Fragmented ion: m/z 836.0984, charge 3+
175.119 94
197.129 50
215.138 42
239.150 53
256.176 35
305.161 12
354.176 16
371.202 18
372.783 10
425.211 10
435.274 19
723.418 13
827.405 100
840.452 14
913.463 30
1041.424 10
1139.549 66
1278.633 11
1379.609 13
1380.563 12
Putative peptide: VRDAAAGADVALTRPEWYELFR
Est. probability: 90%
Modifications: none
Formula: C113H172N32O33
Monoisotopic mass: 2505.2765 Da
Matched intensity: 91%
Backbone bonds with an ion: 7 of 21
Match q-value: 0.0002
Observed mass: 2505.273 Da
Stretches of unproven order: V1-R2, A4-D9, V10-R14, P15-E16, W17-E19, L20-F21
Annotation: y1 at 175.119, y3 at 435.274, y6 at 913.463, y8 at 1139.549, y13^2 at 840.452, b2 at 256.176, b3 at 371.202, b9 at 827.405, y2-17 at 305.161, y9-17 at 1278.633, b2-17 at 239.150, b3-17 at 354.176, b4-17 at 425.211, int LT-18 at 197.129, int LT at 215.138

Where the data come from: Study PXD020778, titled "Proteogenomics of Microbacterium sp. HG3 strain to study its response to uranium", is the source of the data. Origin (species): Microbacterium sp. Digested with trypsin. Measurements were performed with Q Exactive HF as the instrument.